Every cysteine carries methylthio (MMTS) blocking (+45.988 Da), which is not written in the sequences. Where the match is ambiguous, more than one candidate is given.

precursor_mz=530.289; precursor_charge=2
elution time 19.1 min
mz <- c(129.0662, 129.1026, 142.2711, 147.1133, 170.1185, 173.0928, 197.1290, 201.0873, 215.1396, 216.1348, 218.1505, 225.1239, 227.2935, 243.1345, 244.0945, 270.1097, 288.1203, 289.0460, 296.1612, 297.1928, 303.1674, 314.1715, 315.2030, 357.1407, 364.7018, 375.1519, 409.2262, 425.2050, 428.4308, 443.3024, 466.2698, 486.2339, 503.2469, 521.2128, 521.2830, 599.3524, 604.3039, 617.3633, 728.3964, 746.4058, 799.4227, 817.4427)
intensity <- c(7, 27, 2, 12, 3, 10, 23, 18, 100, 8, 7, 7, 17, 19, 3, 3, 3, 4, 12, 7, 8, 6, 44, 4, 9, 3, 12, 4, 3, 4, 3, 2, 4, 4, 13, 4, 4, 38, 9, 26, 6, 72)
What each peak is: 129.10 = y1-H2O | 147.11 = y1 | 173.09 = internal AE-CO | 201.09 = internal AE | 215.14 = a2 | 216.13 = internal SK | 218.15 = y2 | 225.12 = b2-H2O | 243.13 = b2 | 270.11 = internal AES-H2O | 288.12 = internal AES | 296.16 = b3-H2O | 297.19 = y3-H2O | 303.17 = internal SSK | 314.17 = b3 | 315.20 = y3 | 364.70 = y7-H2O++ | 375.15 = internal AESS | 409.23 = y8++ | 425.21 = b4-H2O | 443.30 = y4 | 521.28 = precursor-H2O++ | 599.35 = y6-H2O | 617.36 = y6 | 728.40 = y7-H2O | 746.41 = y7 | 817.44 = y8
Rank 1: EIAESSKPAK [0.99]
Molecular formula: C45H78N12O17
Theoretical neutral mass: 1058.5608 Da
Matched intensity: 85%
Cleavages seen: 7 of 9
Residues the ladder does not order: E1-I2

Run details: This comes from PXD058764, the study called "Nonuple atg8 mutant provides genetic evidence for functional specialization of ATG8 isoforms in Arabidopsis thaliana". The sample was obtained from Arabidopsis thaliana. Sample conditions: strain: Col-0; material: seedlings, 7-day-old; extract: streptavidin pull-down of biotinylated proteins, on-bead trypsin digest. Proteolytic enzyme: trypsin. The instrument in this experiment was Orbitrap Exploris 480; ions were fragmented by HCD.